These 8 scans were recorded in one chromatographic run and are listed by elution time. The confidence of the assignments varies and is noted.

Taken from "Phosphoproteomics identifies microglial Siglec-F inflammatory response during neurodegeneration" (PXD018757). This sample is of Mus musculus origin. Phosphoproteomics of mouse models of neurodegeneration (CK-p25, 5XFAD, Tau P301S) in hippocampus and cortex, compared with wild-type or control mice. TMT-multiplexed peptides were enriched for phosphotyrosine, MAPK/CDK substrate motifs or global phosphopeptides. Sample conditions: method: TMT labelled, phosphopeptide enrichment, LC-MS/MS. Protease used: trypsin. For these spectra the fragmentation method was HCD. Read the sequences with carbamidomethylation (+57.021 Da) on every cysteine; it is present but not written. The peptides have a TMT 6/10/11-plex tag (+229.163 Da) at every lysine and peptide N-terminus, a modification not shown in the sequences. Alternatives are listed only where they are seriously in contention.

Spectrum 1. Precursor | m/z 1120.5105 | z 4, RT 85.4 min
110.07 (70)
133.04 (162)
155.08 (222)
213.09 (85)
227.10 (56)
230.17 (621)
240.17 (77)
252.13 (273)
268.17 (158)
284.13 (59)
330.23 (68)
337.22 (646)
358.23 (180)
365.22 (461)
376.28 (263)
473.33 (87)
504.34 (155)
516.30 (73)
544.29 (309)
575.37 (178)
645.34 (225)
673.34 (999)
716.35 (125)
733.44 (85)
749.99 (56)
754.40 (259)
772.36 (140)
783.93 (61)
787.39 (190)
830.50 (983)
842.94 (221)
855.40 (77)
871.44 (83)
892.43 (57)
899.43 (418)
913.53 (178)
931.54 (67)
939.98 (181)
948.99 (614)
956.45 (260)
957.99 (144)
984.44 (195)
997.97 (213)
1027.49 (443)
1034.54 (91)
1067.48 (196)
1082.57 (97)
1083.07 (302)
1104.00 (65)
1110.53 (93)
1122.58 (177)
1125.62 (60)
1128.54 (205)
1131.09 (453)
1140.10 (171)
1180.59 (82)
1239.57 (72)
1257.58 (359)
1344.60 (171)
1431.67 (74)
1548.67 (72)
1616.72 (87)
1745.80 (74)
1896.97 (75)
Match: QGEEPEGATESTGNQESCPPGIPDTGSASRPDT[Phospho]PGTAQK (confidence 60%); or QGEEPEGATESTGNQESCPPGIPDTGSAS[Phospho]RPDTPGTAQK (confidence 15%); or QGEEPEGATESTGNQESCPPGIPDTGS[Phospho]ASRPDTPGTAQK (confidence 15%); or QGEEPEGATESTGNQESCPPGIPDT[Phospho]GSASRPDTPGTAQK (confidence 10%)
Protein match: Protein phosphatase 1 regulatory subunit 1A (Ppp1r1a, Q9ERT9)
Fragment ions (first sequence):
376.28  y1 +K
504.34  y2 +Q
575.37  y3 +A
733.44  y5 +GT
830.50  y6 +P
997.97  y17++
358.23  b1 +Q
544.29  b3 +GE
673.34  b4 +E
899.43  b6 +PE
956.45  b7 +G
1027.49  b8 +A
1128.54  b9 +T
1257.58  b10 +E
1344.60  b11 +S
1616.72  b14 +TGN
913.53  y7-H3PO4
1125.62  y9-H3PO4
842.94  y15-H3PO4++
1896.97  y17-H3PO4
948.99  y17-H3PO4++
1082.57  y20-H3PO4++
1131.09  y21-H3PO4++
1110.53  b9-H2O
1239.57  b10-H2O
330.23  a1
516.30  a3
645.34  a4
871.44  a6
155.08  int. PG
213.09  int. PD
227.10  int. EP
252.13  int. PPG
268.17  int. PGI
284.13  int. PEG
365.22  int. PPGI
133.04  immonium C(cam)
230.17  intact tag

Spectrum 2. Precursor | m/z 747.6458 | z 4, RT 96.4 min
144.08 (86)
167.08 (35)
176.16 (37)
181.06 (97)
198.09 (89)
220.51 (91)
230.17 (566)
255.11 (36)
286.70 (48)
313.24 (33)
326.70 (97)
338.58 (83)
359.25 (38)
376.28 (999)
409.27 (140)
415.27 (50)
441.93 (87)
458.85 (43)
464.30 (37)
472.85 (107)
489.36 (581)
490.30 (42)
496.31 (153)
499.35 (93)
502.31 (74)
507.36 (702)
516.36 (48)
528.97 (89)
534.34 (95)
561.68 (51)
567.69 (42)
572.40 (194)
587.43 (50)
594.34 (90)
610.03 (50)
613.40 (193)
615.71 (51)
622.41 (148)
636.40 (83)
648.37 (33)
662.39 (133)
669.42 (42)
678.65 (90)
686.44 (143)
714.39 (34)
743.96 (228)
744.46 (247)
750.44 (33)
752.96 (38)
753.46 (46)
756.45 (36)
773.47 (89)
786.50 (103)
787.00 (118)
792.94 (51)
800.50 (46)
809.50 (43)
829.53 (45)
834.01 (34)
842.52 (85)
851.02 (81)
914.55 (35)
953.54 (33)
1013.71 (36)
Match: KKS[Phospho]PDFNLTGSQS[Phospho]NM[Oxidation]LK (confidence 50%); or KKS[Phospho]PDFNLTGS[Phospho]QSNM[Oxidation]LK (confidence 45%)
Protein match: Glutamate receptor ionotropic, NMDA 2A (Grin2a, P35436)
Fragment ions (first sequence):
376.28  y1 +K
489.36  y2 +L
636.40  y3 +M[Oxidation]
750.44  y4 +N
587.43  b1 +K
472.85  b2++ +K
662.39  b5++ +S[Phospho]PD
441.93  b5+++
792.94  b7++ +FN
528.97  b7+++
648.37  b11+++
359.25  y1-NH3
572.40  y3-CH4SO
686.44  y4-CH4SO
1013.71  b3-H3PO4
507.36  b3-H3PO4++
613.40  b5-H3PO4++
743.96  b7-H3PO4++
800.50  b8-H3PO4++
851.02  b9-H3PO4++
230.17  intact tag
744.46  b7-H3PO4++ 13C

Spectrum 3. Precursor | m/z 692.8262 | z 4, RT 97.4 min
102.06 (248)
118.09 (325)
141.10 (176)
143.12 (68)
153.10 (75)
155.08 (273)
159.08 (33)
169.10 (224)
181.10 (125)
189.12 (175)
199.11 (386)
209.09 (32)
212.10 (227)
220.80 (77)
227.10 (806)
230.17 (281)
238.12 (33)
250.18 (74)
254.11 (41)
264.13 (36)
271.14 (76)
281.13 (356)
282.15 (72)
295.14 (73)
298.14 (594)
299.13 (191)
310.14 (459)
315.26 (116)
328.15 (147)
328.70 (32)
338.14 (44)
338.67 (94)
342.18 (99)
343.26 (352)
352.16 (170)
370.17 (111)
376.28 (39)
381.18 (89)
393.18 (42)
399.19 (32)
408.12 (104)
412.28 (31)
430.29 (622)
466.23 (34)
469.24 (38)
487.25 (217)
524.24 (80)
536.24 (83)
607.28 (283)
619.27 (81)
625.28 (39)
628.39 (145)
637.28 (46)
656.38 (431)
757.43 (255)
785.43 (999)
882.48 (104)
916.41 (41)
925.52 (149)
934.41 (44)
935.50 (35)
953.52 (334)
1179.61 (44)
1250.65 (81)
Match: LSPEEPAPEAPETPET[Phospho]PEAPGGSAV (confidence 70%); or LSPEEPAPEAPET[Phospho]PETPEAPGGSAV (confidence 20%)
Protein match: TSC22 domain family protein 3 (Tsc22d3, Q9Z2S7)
Fragment ions (first sequence):
118.09  y1 +V
189.12  y2 +A
487.25  y6
343.26  b1 +L
430.29  b2 +S
656.38  b4 +PE
785.43  b5 +E
882.48  b6 +P
953.52  b7 +A
1179.61  b9 +PE
1250.65  b10 +A
469.24  y6-H2O
412.28  b2-H2O
935.50  b7-H2O
315.26  a1
628.39  a4
757.43  a5
925.52  a7
212.10  int. PGG
298.14  int. EPA
299.13  int. PGGS
310.14  int. PET-H2O
328.15  int. PET
370.17  int. PGGSA
399.19  int. APET
408.12  int. PET[Phospho]
466.23  int. PAPEA
524.24  int. PEEPA
625.28  int. PEAPET
102.06  immonium E
230.17  intact tag

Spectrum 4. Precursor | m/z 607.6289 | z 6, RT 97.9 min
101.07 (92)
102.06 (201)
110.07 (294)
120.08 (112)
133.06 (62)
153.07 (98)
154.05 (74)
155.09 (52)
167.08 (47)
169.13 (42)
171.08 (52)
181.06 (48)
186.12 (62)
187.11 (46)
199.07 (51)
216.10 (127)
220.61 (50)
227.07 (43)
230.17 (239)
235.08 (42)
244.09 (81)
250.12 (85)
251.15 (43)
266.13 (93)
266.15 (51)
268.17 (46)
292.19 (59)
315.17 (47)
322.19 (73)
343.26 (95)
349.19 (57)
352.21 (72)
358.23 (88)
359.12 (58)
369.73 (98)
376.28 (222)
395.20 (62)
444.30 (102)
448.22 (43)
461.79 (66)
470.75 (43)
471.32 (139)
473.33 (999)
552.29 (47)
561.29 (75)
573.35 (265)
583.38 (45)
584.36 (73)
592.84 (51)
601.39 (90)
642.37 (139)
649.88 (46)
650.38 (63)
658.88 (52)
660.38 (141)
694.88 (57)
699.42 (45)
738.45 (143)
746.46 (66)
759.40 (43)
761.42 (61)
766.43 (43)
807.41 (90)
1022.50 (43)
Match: LTESM[Oxidation]TNVLEGDSM[Oxidation]DQDVES[Phospho]PVAIHQPK (confidence 85%); or LTESM[Oxidation]TNVLEGDS[Phospho]M[Oxidation]DQDVESPVAIHQPK (confidence 5%)
Calculated mass: 3639.7091 Da; Share of listed intensity explained: 66%; Protein match: G protein-activated inward rectifier potassium channel 2 (Kcnj6, P48542)
Fragment ions (first sequence):
376.28  y1 +K
473.33  y2 +P
601.39  y3 +Q
738.45  y4 +H
369.73  y4++
461.79  y6++ +AI
343.26  b1 +L
444.30  b2 +T
573.35  b3 +E
660.38  b4 +S
807.41  b5 +M[Oxidation]
1022.50  b7 +TN
583.38  y3-H2O
584.36  y3-NH3
658.88  y10-H3PO4++
642.37  b4-H2O
216.10  int. TN
235.08  int. SM[Oxidation]
244.09  int. DQ
251.15  int. IH
266.13  int. HQ
268.17  int. PVA
315.17  int. TNV
322.19  int. AIH
359.12  int. DQD
101.07  immonium Q
102.06  immonium E
110.07  immonium H
230.17  intact tag

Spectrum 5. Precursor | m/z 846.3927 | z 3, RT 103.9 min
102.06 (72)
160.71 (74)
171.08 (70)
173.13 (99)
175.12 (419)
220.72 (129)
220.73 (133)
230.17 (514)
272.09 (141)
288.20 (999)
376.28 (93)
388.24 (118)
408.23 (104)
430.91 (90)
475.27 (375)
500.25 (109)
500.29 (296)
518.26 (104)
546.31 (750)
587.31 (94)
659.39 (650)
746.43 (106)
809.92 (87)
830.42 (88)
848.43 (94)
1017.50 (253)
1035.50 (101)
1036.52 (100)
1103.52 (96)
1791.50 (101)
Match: SASAISSDSISTS[Phospho]ADNFSPDLR (confidence 40%); or SASAISSDSISTSADNFS[Phospho]PDLR (confidence 30%); or SASAISSDSIS[Phospho]TSADNFSPDLR (confidence 10%); or SASAISS[Phospho]DSISTSADNFSPDLR (confidence 10%)
Protein match: Phosphatidylinositol-3,5-bisphosphate 3-phosphatase MTMR2 (Mtmr2, Q9Z2D1)
Fragment ions (first sequence):
175.12  y1 +R
288.20  y2 +L
500.29  y4 +PD
587.31  y5 +S
848.43  y7 +NF
388.24  b2 +SA
475.27  b3 +S
546.31  b4 +A
659.39  b5 +I
746.43  b6 +S
830.42  y7-H2O
1103.52  y10-H3PO4
1017.50  b9-H2O
230.17  intact tag

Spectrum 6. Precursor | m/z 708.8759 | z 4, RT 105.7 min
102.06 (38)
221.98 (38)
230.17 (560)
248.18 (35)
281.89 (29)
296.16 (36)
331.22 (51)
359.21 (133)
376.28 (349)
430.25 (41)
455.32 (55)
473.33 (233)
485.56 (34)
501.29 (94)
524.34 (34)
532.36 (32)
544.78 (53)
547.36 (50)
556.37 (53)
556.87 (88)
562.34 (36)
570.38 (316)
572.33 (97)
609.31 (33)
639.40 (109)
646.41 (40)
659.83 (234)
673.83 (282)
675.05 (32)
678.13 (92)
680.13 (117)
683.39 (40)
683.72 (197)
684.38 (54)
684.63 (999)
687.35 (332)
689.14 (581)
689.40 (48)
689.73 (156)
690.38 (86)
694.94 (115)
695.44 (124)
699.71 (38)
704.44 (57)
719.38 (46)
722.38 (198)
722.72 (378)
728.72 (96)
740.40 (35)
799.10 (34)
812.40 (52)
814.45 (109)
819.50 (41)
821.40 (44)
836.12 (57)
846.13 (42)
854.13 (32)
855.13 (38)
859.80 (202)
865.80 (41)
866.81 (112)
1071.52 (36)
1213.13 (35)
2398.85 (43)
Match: EAAADTSGREEPPTPKS[Phospho]PPK (confidence 90%); or EAAADTSGREEPPT[Phospho]PKSPPK (confidence 10%)
Calculated mass: 2831.4675 Da; Share of listed intensity explained: 42%; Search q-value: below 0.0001; Protein match: Formin-like protein 1 (Fmnl1, Q9JL26)
Fragment ions (first sequence):
376.28  y1 +K
473.33  y2 +P
570.38  y3 +P
359.21  b1 +E
430.25  b2 +A
501.29  b3 +A
572.33  b4 +A
687.35  b5 +D
544.78  b9++
609.31  b10++ +E
673.83  b11++ +E
821.40  b14++ +PPT
455.32  y2-H2O
639.40  y4-H3PO4
547.36  y6-H3PO4++
646.41  y8-H3PO4++
694.94  y9-H3PO4++
812.40  b14-H2O++
331.22  a1
684.38  p-H3PO4++++
296.16  int. PPT
556.37  int. TPK
102.06  immonium E
230.17  intact tag
695.44  y9-H3PO4++ 13C

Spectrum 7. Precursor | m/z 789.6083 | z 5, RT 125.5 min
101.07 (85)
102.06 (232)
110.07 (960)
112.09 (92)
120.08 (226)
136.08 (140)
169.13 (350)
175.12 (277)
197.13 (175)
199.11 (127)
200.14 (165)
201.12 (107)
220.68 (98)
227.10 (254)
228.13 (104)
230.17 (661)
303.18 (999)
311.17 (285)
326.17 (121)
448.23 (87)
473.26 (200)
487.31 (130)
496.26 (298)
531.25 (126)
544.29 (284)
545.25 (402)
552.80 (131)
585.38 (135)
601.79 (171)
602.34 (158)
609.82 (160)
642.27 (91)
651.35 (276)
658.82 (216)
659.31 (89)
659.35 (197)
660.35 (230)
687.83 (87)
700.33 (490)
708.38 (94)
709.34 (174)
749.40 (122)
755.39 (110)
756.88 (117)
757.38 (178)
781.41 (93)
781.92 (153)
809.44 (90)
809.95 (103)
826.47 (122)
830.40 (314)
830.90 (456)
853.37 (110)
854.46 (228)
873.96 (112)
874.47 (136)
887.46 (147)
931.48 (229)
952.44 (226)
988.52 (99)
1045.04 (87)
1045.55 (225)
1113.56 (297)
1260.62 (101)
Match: S[Phospho]SSAPNVHINTIEPVNIDEKFPEVELQDQR (confidence 35%); or SSS[Phospho]APNVHINTIEPVNIDEKFPEVELQDQR (confidence 35%); or SS[Phospho]SAPNVHINTIEPVNIDEKFPEVELQDQR (confidence 25%)
Protein match: Isoform 1 of Serine/threonine-protein kinase B-raf (Braf, P28028-1)
Fragment ions (first sequence):
175.12  y1 +R
303.18  y2 +Q
659.35  y5 +LQD
887.46  y7 +VE
1113.56  y9 +PE
1260.62  y10 +F
809.44  y11++ +K
873.96  y12++ +E
931.48  y13++ +D
1045.04  y15++ +NI
642.27  b4
853.37  b6 +PN
952.44  b7 +V
545.25  b8++ +H
601.79  b9++ +I
658.82  b10++ +N
709.34  b11++ +T
830.40  b13++ +IE
473.26  b3-H3PO4
544.29  b4-H3PO4
755.39  b6-H3PO4
854.46  b7-H3PO4
496.26  b8-H3PO4++
552.80  b9-H3PO4++
609.82  b10-H3PO4++
660.35  b11-H3PO4++
700.33  b11-H2O++
756.88  b12-H2O++
781.41  b13-H3PO4++
169.13  int. PV-CO
197.13  int. PV
199.11  int. EP-CO
200.14  int. IN-CO
227.10  int. EP
228.13  int. IN
311.17  int. PNV
326.17  int. EPV
448.23  int. PNVH
487.31  int. EK
602.34  int. DEK
749.40  int. DEKF
101.07  immonium Q
102.06  immonium E
110.07  immonium H
112.09  immonium R-NH3
120.08  immonium F
230.17  intact tag
757.38  b12-H2O++ 13C
781.92  b13-H3PO4++ 13C
809.95  y11++ 13C
830.90  b13++ 13C
874.47  y12++ 13C

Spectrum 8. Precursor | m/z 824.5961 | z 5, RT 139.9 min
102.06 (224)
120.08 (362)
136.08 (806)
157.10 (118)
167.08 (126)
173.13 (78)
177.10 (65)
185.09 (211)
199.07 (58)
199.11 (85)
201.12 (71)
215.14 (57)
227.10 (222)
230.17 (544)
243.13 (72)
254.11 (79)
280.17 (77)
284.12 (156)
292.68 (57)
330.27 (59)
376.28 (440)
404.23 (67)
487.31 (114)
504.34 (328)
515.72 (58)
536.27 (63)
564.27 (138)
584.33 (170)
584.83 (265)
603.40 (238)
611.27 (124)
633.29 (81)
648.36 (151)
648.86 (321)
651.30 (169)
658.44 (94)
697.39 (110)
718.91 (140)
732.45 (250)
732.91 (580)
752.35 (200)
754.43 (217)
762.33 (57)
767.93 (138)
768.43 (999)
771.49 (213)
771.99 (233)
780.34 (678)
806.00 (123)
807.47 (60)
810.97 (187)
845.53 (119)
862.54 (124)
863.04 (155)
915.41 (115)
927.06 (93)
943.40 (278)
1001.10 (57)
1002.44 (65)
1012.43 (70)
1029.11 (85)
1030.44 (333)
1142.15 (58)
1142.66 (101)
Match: SSCSEYSPS[Phospho]IESDPEGFEIS[Phospho]PEKIIEVQK (confidence 60%); or SSCSEYSPSIES[Phospho]DPEGFEIS[Phospho]PEKIIEVQK (confidence 40%)
Protein match: Protein piccolo (Pclo, Q9QYX7)
Fragment ions (first sequence):
376.28  y1 +K
504.34  y2 +Q
603.40  y3 +V
732.45  y4 +E
845.53  y5 +I
658.44  y7++ +KI
771.49  y9++ +PE
404.23  b2 +SS
564.27  b3 +C
651.30  b4 +S
780.34  b5 +E
943.40  b6 +Y
1030.44  b7 +S
487.31  y2-NH3
806.00  y10-H3PO4++
862.54  y11-H3PO4++
927.06  y12-H3PO4++
1029.11  y14-H3PO4++
1142.15  y16-H3PO4++
633.29  b4-H2O
762.33  b5-H2O
1012.43  b7-H2O
536.27  a3
752.35  a5
915.41  a6
1002.44  a7
157.10  int. SP-CO
167.08  int. SP-H2O
185.09  int. SP
199.11  int. PE-CO
215.14  int. IE-CO
227.10  int. PE
243.13  int. IE
284.12  int. PEG
102.06  immonium E
120.08  immonium F
136.08  immonium Y
230.17  intact tag
771.99  y9++ 13C
863.04  y11-H3PO4++ 13C
1142.66  y16-H3PO4++ 13C